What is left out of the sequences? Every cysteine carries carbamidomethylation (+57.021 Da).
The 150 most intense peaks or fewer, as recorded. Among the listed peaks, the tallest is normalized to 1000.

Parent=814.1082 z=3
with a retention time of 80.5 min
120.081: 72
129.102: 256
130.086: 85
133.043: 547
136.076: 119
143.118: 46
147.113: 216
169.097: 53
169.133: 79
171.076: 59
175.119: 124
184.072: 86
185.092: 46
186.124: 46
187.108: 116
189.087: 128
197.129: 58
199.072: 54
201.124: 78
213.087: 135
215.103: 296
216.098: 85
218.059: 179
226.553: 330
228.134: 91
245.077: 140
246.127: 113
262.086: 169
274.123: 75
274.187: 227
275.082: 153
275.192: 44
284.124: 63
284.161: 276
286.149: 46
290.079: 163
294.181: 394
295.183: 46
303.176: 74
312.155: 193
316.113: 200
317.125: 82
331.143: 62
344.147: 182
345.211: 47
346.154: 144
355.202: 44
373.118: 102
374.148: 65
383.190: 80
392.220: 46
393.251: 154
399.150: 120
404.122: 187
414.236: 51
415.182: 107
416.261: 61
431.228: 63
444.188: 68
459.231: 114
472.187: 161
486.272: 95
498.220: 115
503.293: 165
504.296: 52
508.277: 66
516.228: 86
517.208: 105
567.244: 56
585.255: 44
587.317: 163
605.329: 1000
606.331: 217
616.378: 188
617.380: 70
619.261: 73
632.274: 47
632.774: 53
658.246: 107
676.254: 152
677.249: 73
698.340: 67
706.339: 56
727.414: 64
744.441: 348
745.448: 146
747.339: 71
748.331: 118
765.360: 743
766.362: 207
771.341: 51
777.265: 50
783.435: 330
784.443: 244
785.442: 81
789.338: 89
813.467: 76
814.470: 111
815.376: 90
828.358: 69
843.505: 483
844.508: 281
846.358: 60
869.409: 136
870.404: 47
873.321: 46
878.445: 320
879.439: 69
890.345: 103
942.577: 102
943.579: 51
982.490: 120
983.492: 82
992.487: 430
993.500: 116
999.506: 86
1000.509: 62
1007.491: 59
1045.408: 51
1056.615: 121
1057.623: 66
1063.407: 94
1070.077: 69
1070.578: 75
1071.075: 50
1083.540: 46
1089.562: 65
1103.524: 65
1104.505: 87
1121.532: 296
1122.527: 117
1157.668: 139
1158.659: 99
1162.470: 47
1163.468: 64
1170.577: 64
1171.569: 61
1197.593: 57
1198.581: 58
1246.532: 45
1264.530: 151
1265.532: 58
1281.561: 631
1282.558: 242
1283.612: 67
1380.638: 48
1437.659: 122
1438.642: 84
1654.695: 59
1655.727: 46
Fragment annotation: 175.119 = y1 +R; 303.176 = y2 +Q; 416.261 = y3 +I; 503.293 = y4 +S; 616.378 = y5 +L; 744.441 = y6 +Q; 843.505 = y7 +V; 942.577 = y8 +V; 1056.615 = y9 +N; 1157.668 = y10 +T; 1070.077 = y18++; 189.087 = b2 +TS; 1007.491 = b9; 1170.577 = b10 +Y; 286.149 = y2-NH3; 486.272 = y4-NH3; 727.414 = y6-NH3; 171.076 = b2-H2O; 284.161 = b3-H2O; 136.076 = imm. Y; 504.296 = y4 M+1; 617.380 = y5 M+1; 745.448 = y6 M+1; 844.508 = y7 M+1; 943.579 = y8 M+1; 1057.623 = y9 M+1; 1070.578 = y18++ M+1; 1071.075 = y18++ M+2
First choice: TSIPSTKYEYITNVVQLSIQR
Match confidence: 99%
Runners-up: none
Molecular formula: C109H178N28O35; Calculated monoisotopic mass: 2439.3009 Da; Mass error: +0.7 ppm; Share of listed intensity explained: 18%; Organism: Fervidobacterium pennivorans
Likely also present: VDEATCIGCGVCENLCPDVFK/3 at m/z 815.02, with 147.113 = y1; 215.103 = b2; 294.181 = y2; 344.147 = b3; 393.251 = y3; 415.182 = b4; 508.277 = y4; 516.228 = b5; 605.329 = y5; 765.360 = y6; 878.445 = y7; 992.487 = y8; 1121.532 = y9; 1281.561 = y10; 1437.659 = y12; 1654.695 = y14

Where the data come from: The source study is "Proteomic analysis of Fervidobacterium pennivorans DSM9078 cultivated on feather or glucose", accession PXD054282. Species: Fervidobacterium pennivorans DSM 9078. Sample conditions: strain: DSM 9078; genome: CP003260. The digesting enzyme was trypsin. Which instrument? Orbitrap Exploris 480.